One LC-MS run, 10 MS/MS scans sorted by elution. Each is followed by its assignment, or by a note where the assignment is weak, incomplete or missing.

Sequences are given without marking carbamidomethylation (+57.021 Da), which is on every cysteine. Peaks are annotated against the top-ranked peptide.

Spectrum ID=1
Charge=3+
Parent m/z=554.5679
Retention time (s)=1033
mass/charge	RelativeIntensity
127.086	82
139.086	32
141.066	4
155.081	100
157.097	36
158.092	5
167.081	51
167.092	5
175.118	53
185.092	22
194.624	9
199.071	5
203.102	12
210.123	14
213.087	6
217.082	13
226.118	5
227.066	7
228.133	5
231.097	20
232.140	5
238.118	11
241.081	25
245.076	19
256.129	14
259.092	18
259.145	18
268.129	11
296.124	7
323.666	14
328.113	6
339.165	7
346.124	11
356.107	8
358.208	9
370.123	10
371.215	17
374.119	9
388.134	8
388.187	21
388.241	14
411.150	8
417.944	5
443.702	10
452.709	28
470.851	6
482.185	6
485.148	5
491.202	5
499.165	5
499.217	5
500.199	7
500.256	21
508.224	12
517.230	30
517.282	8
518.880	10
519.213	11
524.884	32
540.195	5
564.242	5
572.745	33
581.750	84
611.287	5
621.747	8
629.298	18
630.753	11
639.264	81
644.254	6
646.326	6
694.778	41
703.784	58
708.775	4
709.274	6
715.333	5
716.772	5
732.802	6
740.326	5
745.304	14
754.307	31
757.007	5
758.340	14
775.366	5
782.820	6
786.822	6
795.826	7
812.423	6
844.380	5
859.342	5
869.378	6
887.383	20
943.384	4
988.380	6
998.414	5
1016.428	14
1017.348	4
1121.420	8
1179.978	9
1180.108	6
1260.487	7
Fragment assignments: y1 = 175.12, y3 = 388.24, y3++ = 194.62, y4 = 517.28, y4++ = 259.15, y5 = 646.33, y5++ = 323.67, y6 = 775.37, y6++ = 388.19, y7++ = 452.71, y8++ = 517.23, y9++ = 581.75, y10++ = 639.26, y11++ = 703.78, y12++ = 754.31, y13++ = 782.82, b2 = 155.08, b3 = 256.13, b5 = 500.20, y1-NH3 = 158.09, y3-NH3 = 371.22, y4-NH3 = 500.26, y5-NH3 = 629.30, y6-NH3 = 758.34, y7-NH3 = 887.38, y7-H2O++ = 443.70, y8-NH3 = 1016.43, y8-H2O++ = 508.22, y9-H2O++ = 572.75, y10-NH3 = 1260.49, y10-NH3++ = 630.75, y11-H2O++ = 694.78, y12-H2O++ = 745.30, b3-H2O = 238.12, b5-H2O = 482.19, a2 = 127.09, a3 = 228.13, int. TE-CO = 203.10, int. TE-H2O = 213.09, int. ED-CO = 217.08, int. ED-H2O = 227.07, int. TE = 231.10, int. EE-H2O = 241.08, int. ED = 245.08, int. EE = 259.09, int. TED-H2O = 328.11, int. TED = 346.12, int. EDE-H2O = 356.11, int. EEE-H2O = 370.12, int. EDE = 374.12, int. EEE = 388.13
Best hit: [Delta:H(2)C(2)]-AGTEDEEEEEEGRR
Assignment confidence: 90%
From protein: Proteasome assembly chaperone 1 (PSMG1, O95456)
Precursor neutral mass: 1660.682 Da
Stretches of unproven order: G12-R13

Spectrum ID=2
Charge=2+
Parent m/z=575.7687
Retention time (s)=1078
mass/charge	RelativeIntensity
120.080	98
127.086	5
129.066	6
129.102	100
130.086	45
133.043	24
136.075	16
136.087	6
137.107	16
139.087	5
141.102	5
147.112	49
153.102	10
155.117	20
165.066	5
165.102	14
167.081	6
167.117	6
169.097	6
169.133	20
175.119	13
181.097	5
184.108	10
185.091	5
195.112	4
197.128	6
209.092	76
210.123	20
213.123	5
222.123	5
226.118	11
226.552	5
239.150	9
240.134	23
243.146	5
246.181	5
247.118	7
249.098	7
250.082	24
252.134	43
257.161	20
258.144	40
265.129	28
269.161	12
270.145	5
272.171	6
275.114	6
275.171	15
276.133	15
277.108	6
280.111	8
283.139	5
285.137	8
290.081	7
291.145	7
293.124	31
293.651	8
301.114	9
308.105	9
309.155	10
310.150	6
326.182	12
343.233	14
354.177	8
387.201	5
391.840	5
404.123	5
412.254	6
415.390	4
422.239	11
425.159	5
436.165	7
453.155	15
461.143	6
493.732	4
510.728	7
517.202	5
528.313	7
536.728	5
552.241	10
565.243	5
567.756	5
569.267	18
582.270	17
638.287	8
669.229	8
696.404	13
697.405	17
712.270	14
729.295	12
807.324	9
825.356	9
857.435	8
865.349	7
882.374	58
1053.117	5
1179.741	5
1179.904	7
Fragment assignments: y1 = 147.11, y2 = 275.17, y3 = 422.24, y4 = 582.27, y6 = 825.36, y7 = 882.37, b2 = 269.16, b3 = 326.18, b5 = 569.27, b5++ = 285.14, b6 = 729.30, y1-H2O = 129.10, y1-NH3 = 130.09, y2-H2O = 257.16, y2-NH3 = 258.14, y4-NH3 = 565.24, y7-NH3 = 865.35, b2-NH3 = 252.13, b3-NH3 = 309.16, b5-NH3 = 552.24, b5-H2O++ = 276.13, b6-NH3 = 712.27, int. GNE = 301.11, int. NEC = 404.12, int. CFQ = 436.17, int. GNEC = 461.14, immonium F = 120.08, immonium C(cam) = 133.04
Best hit: [Delta:H(2)C(2)]-NKGNECFQK
Assignment confidence: 90%
From protein: Stress-induced-phosphoprotein 1 (STIP1, P31948)
Precursor neutral mass: 1149.523 Da
Stretches of unproven order: N1-K2, N4-E5

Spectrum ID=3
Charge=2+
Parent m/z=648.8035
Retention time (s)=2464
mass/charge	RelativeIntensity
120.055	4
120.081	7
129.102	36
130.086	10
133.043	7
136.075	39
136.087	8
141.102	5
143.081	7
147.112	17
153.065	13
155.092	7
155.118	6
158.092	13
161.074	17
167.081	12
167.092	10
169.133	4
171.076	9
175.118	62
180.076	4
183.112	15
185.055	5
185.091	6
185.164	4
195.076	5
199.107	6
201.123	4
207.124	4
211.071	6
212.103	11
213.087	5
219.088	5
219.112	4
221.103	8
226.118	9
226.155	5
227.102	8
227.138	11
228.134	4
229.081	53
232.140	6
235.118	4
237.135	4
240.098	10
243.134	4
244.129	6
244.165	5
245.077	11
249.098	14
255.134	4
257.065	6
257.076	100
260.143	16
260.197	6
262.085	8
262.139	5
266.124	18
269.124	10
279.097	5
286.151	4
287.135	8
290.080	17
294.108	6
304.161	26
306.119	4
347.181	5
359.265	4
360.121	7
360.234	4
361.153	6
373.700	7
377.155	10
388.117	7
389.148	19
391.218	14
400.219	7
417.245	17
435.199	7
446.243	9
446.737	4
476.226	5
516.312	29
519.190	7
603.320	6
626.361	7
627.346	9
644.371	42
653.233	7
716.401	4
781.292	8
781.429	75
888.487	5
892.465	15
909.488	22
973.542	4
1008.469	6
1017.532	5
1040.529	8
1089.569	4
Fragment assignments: y1 = 175.12, y2 = 304.16, y3 = 417.25, y4 = 516.31, y5 = 644.37, y6 = 781.43, y6++ = 391.22, y7 = 909.49, y8 = 1040.53, b2 = 257.08, b3 = 388.12, b5 = 653.23, b6 = 781.29, y1-NH3 = 158.09, y2-H2O = 286.15, y2-NH3 = 287.14, y3-NH3 = 400.22, y5-H2O = 626.36, y5-NH3 = 627.35, y7-NH3 = 892.47, y7-H2O++ = 446.24, y7-NH3++ = 446.74, a2 = 229.08, a3 = 360.12, int. QV = 228.13, int. LE = 243.13, int. QH = 266.12
Best hit: [Delta:H(2)C(2)]-DDMQHQVLER
Assignment confidence: 90%
From protein: Dedicator of cytokinesis protein 2 (DOCK2, Q92608)
Precursor neutral mass: 1295.592 Da
Stretches of unproven order: D1-D2

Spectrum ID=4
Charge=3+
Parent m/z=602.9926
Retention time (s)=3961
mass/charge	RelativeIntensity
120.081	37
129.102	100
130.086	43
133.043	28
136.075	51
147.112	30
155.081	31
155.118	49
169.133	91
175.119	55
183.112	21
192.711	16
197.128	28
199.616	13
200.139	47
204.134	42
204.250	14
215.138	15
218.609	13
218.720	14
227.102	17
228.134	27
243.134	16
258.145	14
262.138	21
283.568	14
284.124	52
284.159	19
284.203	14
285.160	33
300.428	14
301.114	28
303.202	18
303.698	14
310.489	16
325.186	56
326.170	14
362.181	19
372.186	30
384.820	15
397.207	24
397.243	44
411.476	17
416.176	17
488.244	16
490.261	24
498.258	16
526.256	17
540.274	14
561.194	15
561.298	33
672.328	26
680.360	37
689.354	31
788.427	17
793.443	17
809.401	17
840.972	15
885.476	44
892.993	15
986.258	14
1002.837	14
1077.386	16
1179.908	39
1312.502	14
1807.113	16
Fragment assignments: y1 = 147.11, y4 = 490.26, y5 = 561.30, y6 = 689.35, y7 = 788.43, y8 = 885.48, b2 = 284.16, b3 = 397.24, b6 = 680.36, b7 = 793.44, y1-H2O = 129.10, y1-NH3 = 130.09, y3-NH3 = 372.19, y6-NH3 = 672.33, int. PGE = 284.12, int. PVQ = 325.19, int. EPV = 326.17, int. LPGE = 397.21
Best hit: [Delta:H(2)C(2)]-EKLPGELEPVQATQNK
Assignment confidence: 85%
Alternatives: something unlisted (15%)
From protein: Eukaryotic translation initiation factor 3 subunit G (EIF3G, O75821)
Precursor neutral mass: 1805.956 Da
Stretches of unproven order: E1-K2, P4-E6, T13-N15

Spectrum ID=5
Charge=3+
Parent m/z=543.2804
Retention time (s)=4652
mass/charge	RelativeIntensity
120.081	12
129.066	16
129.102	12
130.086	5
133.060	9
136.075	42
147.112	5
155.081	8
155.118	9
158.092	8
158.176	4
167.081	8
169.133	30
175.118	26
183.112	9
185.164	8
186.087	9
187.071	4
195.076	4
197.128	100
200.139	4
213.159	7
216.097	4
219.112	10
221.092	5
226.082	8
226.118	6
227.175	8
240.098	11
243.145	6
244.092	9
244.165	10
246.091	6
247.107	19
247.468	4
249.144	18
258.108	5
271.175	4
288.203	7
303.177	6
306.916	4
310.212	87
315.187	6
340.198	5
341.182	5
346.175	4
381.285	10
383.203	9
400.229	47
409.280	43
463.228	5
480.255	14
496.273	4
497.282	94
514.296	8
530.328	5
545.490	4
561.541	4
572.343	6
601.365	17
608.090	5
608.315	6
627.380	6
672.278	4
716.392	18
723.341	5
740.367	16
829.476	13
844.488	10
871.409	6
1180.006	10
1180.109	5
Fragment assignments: y1 = 175.12, y3 = 303.18, y4 = 400.23, y5 = 497.28, y5++ = 249.14, y7 = 740.37, y8 = 871.41, b2 = 197.13, b3 = 310.21, b4 = 409.28, b5 = 572.34, y1-NH3 = 158.09, y4-NH3 = 383.20, y5-NH3 = 480.26, y6-H2O = 608.32, y7-NH3 = 723.34, a2 = 169.13, a4 = 381.29, int. GA = 129.07, int. PG = 155.08, int. LV-CO = 185.16, int. GQ = 186.09, int. LV = 213.16, int. NE-CO = 216.10, int. YG = 221.09, int. NE-H2O = 226.08, int. PGA = 226.12, int. NE = 244.09, int. MN = 246.09, immonium Y = 136.08
Best hit: [Delta:H(2)C(2)]-VALVYGQMNEPPGAR
Assignment confidence: 90%
From protein: ATP synthase F(1) complex subunit beta, mitochondrial (ATP5F1B, P06576)
Precursor neutral mass: 1626.819 Da
Stretches of unproven order: V1-A2, G6-Q7, N9-E10, G13-A14

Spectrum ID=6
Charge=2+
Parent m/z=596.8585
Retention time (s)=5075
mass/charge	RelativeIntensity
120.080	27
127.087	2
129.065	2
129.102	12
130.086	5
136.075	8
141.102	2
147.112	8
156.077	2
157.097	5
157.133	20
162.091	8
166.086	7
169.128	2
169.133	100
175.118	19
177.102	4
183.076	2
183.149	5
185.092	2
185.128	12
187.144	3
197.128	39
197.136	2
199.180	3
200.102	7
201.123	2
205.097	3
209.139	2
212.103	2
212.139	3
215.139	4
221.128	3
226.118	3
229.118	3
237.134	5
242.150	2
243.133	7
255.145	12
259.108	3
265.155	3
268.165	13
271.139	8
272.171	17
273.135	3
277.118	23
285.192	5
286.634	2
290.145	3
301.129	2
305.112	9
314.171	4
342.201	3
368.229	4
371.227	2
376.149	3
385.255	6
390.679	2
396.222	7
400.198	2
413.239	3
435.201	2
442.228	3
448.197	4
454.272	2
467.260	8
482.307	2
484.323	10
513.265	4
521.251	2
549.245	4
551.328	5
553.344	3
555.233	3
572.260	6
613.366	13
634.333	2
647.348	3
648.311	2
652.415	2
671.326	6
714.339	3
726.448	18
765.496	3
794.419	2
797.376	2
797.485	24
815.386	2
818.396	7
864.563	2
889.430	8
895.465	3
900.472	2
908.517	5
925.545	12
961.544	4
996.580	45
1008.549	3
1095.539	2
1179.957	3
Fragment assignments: y1 = 175.12, y2 = 272.17, y3 = 385.26, y4 = 484.32, y5 = 613.37, y6 = 726.45, y7 = 797.49, y8 = 925.55, y9 = 996.58, b2 = 197.13, b3 = 268.17, b4 = 396.22, b5 = 467.26, y2-NH3 = 255.15, y3-NH3 = 368.23, y8-NH3 = 908.52, y8-H2O++ = 454.27, a2 = 169.13, int. AL-CO = 157.13, int. AL = 185.13, int. AQ = 200.10, int. EV-CO = 201.12, int. LE-CO = 215.14, int. EV = 229.12, int. LE = 243.13, int. AQA = 271.14, int. ALE = 314.17, int. LEV = 342.20, int. ALEV = 413.24, int. QALE = 442.23
Best hit: [Delta:H(2)C(2)]-AVAQALEVIPR
Assignment confidence: 85%
Alternatives: something unlisted (15%)
From protein: T-complex protein 1 subunit gamma (CCT3, P49368)
Precursor neutral mass: 1191.702 Da
Stretches of unproven order: A1-V2

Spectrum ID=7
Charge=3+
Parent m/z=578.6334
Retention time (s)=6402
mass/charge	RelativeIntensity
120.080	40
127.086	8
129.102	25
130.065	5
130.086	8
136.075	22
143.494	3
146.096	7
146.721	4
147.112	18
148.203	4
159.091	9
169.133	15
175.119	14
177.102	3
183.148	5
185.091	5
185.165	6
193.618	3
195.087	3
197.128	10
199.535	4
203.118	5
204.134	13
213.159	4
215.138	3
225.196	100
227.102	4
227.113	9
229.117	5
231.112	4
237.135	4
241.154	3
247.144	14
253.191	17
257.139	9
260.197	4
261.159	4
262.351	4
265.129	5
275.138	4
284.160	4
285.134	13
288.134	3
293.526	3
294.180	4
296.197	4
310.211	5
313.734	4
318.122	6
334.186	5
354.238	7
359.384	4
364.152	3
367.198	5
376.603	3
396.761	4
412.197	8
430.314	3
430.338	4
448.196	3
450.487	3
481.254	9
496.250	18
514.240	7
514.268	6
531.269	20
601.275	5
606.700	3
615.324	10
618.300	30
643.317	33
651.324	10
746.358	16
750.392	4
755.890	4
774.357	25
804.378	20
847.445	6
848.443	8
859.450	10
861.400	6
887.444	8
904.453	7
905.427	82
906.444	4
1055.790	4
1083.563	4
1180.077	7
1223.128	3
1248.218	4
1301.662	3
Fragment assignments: no assignments
Best hit: no reliable match
Precursor neutral mass: 1732.878 Da

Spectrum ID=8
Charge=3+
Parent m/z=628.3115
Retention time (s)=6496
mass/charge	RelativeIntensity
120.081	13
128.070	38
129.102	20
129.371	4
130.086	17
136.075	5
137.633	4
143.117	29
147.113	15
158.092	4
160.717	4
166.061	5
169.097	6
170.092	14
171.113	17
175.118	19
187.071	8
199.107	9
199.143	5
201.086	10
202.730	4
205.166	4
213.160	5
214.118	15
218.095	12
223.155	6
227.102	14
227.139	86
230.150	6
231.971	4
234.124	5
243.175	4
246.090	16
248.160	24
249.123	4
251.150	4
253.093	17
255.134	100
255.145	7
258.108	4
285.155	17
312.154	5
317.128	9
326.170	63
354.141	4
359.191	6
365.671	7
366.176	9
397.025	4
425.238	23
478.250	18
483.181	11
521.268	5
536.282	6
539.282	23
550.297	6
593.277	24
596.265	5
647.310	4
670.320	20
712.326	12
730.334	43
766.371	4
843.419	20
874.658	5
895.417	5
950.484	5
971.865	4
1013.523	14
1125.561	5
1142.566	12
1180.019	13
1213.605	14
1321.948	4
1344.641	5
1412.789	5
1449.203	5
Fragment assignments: y1 = 147.11, y2 = 248.16, y4 = 478.25, y5 = 593.28, y6 = 730.33, y6++ = 365.67, y7 = 843.42, y9 = 1013.52, y10 = 1142.57, y11 = 1213.61, y12 = 1344.64, b2 = 255.13, b3 = 326.17, b4 = 425.24, b5 = 539.28, b6 = 670.32, y1-H2O = 129.10, y1-NH3 = 130.09, y2-H2O = 230.15, y3-H2O = 359.19, y6-H2O = 712.33, b5-H2O = 521.27, a2 = 227.14, int. AV-CO = 143.12, int. AV = 171.11, int. EG = 187.07, int. EA = 201.09, int. VN = 214.12, int. NM-CO = 218.10, int. IH-CO = 223.16, int. NM = 246.09, int. IH = 251.15, int. HD = 253.09, int. AEG = 258.11, int. AVN = 285.16, int. NMA = 317.13, int. HDT = 354.14, int. IHD = 366.18, int. HDTE = 483.18
Best hit: [Delta:H(2)C(2)]-VEAVNMAEGIIHDTETK
Assignment confidence: 90%
From protein: Stress-70 protein, mitochondrial (HSPA9, P38646)
Precursor neutral mass: 1881.913 Da
Stretches of unproven order: V1-E2, G9-I10, T14-E15

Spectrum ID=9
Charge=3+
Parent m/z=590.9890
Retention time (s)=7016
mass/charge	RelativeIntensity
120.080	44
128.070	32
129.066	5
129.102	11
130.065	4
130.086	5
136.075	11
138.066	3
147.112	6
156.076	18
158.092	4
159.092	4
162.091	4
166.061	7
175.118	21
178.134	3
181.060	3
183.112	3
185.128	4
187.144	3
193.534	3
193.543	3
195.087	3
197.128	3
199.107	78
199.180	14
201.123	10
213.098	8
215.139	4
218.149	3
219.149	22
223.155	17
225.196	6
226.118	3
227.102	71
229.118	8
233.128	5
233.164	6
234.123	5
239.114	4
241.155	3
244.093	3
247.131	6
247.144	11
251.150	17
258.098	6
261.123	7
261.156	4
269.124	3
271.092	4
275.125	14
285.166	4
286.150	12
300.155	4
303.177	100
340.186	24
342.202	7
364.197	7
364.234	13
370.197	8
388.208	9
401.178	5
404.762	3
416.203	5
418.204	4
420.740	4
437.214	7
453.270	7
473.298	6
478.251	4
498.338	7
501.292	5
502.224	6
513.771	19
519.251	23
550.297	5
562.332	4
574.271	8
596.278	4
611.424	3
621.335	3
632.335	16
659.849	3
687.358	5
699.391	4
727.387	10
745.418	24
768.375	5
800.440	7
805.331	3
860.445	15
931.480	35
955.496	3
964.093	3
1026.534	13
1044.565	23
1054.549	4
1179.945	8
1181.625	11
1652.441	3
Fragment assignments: y1 = 175.12, y2 = 303.18, y3 = 418.20, y4 = 519.25, y5 = 632.34, y6 = 745.42, y7 = 860.45, y8 = 931.48, y9 = 1044.57, y10 = 1181.63, y11++ = 659.85, b2 = 227.10, b3 = 340.19, b4 = 453.27, b6 = 727.39, b6++ = 364.20, b7++ = 420.74, b9 = 1026.53, b9++ = 513.77, y1-NH3 = 158.09, y2-H2O = 285.17, y2-NH3 = 286.15, y3-NH3 = 401.18, y4-NH3 = 502.22, a2 = 199.11, a6 = 699.39, int. LA = 185.13, int. LT-CO = 187.14, int. LT-H2O = 197.13, int. DL-CO = 201.12, int. LT = 215.14, int. IH-CO = 223.16, int. DL = 229.12, int. DQ = 244.09, int. HH-CO = 247.13, int. IH = 251.15, int. HH = 275.13, int. LAD = 300.16, int. DLL = 342.20, int. IIH = 364.23, int. IHH = 388.21, int. HLAD = 437.21, int. IIHH = 501.29
Best hit: [Delta:H(2)C(2)]-AEIIHHLADLLTDQR
Assignment confidence: 85%
Alternatives: something unlisted (15%)
From protein: Delta-1-pyrroline-5-carboxylate synthase (ALDH18A1, P54886)
Precursor neutral mass: 1769.945 Da
Stretches of unproven order: A1-E2

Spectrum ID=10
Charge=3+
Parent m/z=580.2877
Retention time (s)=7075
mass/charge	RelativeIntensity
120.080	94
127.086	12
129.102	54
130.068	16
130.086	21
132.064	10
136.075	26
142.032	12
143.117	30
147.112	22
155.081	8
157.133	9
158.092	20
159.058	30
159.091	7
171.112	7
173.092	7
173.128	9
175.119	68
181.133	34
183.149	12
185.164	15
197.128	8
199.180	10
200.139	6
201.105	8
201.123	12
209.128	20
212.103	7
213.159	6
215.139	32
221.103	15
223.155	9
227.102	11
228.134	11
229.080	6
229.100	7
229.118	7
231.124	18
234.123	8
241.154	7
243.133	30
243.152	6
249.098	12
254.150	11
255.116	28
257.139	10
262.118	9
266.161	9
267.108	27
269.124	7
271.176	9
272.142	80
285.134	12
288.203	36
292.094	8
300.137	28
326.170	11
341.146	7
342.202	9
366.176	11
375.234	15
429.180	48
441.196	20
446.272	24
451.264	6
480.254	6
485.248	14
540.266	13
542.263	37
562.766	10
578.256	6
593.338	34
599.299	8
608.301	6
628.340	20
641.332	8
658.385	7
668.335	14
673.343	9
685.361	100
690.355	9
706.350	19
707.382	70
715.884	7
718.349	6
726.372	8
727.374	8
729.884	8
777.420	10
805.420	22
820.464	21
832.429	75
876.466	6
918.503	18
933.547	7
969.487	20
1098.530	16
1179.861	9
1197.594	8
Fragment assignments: y1 = 175.12, y2 = 288.20, y3++ = 209.13, y5 = 628.34, y6 = 685.36, y7 = 832.43, y8 = 969.49, y8++ = 485.25, y9 = 1098.53, y10 = 1197.59, y10++ = 599.30, b2 = 300.14, b3 = 429.18, b4 = 542.26, b5 = 641.33, y1-NH3 = 158.09, y2-NH3 = 271.18, y4-H2O++ = 257.14, y6-NH3 = 668.34, a1 = 159.06, a2 = 272.14, int. GP-CO = 127.09, int. GP = 155.08, int. LV-CO = 185.16, int. VE-CO = 201.12, int. PN = 212.10, int. LV = 213.16, int. LE-CO = 215.14, int. VE = 229.12, int. LE = 243.13, int. EH-H2O = 249.10, int. EH = 267.11, int. GPN = 269.12, int. HF = 285.13, int. PNE = 341.15, int. ELV = 342.20, int. VEH = 366.18, immonium F = 120.08
Best hit: [Delta:H(2)C(2)]-CLELVEHFGPNELR
Assignment confidence: 90%
From protein: FAST kinase domain-containing protein 4 (TBRG4, Q969Z0)
Precursor neutral mass: 1737.841 Da
Stretches of unproven order: C1-L2, P10-N11

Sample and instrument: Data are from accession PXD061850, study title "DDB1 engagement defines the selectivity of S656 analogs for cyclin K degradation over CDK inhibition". The sample was sourced from Homo sapiens. Experimental condition: strain: OCI-AML5; material: cells. The proteins had been digested by trypsin. The instrument was Q Exactive HF, and the fragmentation method was HCD.